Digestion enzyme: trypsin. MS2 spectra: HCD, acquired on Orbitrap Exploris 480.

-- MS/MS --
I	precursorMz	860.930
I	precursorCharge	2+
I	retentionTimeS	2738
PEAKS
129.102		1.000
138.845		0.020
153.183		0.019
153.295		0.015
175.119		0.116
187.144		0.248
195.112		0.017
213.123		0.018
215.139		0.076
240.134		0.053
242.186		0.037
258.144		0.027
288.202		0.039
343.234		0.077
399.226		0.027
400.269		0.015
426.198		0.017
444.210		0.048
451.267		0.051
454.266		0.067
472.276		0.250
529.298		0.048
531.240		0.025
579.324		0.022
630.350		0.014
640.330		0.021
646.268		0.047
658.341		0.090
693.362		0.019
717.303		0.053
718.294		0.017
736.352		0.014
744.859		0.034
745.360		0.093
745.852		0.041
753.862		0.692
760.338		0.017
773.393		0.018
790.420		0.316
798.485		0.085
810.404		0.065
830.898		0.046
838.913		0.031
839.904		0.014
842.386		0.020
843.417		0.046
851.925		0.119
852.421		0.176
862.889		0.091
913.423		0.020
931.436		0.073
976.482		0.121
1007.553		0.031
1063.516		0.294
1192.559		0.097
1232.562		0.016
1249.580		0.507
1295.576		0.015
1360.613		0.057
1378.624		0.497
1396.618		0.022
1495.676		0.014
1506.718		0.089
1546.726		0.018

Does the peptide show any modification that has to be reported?
None to report.

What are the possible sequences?
TLKEGESDAPNQYLR
Confidence: confident

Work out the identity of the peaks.
y1 +R = 175.119; y2 +L = 288.202; y3 +Y = 451.267; y4 +Q = 579.324; y5 +N = 693.362; y6 +P = 790.420; y8 +DA = 976.482; y9 +S = 1063.516; y10 +E = 1192.559; y11 +G = 1249.580; y12 +E = 1378.624; y13 +K = 1506.718; y13²⁺ = 753.862; y14²⁺ +L = 810.404; b2 +TL = 215.139; b3 +K = 343.234; b4 +E = 472.276; b5 +G = 529.298; b6 +E = 658.341; b9 +SDA = 931.436; b14 = 1546.726; y6-NH3 = 773.393; y11-NH3 = 1232.562; y12-H2O = 1360.613; y13-H2O²⁺ = 744.859; b4-H2O = 454.266; b6-H2O = 640.330; b8-H2O = 842.386; b9-H2O = 913.423; a2 = 187.144; parent-H2O²⁺ = 851.925; parent-NH3²⁺ = 852.421; int(KE-H2O) = 240.134; int(LK) = 242.186; int(KE) = 258.144; int(KEGE) = 444.210

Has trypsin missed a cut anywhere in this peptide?
1 (after K3).

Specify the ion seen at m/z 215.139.
m/z 215.139 represents b2, namely the first 2 residues (TL), charge 1+.

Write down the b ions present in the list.
b2, b3, b4, b5, b6, b9 and b14.

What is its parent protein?
Alpha-2-macroglobulin (DWZ32_09910, A0AB37MBP1, Bacteroides intestinalis), residues 268 to 282 (shared; other genes: 1).